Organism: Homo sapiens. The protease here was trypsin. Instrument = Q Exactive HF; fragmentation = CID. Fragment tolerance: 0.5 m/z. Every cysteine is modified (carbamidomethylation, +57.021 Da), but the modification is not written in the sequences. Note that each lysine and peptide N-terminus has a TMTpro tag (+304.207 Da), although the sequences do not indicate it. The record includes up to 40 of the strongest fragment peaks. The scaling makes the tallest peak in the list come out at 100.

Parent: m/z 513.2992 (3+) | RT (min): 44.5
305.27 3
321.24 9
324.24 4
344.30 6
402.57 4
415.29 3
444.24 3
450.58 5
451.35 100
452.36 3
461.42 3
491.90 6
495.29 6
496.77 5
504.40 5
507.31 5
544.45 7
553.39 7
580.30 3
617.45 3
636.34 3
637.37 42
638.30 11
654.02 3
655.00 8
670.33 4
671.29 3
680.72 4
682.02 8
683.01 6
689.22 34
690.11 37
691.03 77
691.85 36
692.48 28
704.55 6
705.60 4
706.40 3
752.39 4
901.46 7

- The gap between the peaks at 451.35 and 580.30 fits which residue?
  The gap equals 128.95 and corresponds to glutamate (E), which has a residue mass of 129.04.

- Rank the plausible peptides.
  RPEVDGEK
Probability: 99%
Competing matches: none

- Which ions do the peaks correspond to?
  451.35 is y1; 580.30 is y2; 637.37 is y3; 752.39 is y4; 461.42 is b1; 901.46 is b5; 544.45 is b7(2+); 670.33 is b3-NH3; 452.36 is y1 M+1; 638.30 is y3 M+1

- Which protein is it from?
  Small ribosomal subunit protein bS1m (MRPS28, Q9Y2Q9), residues 126 to 133.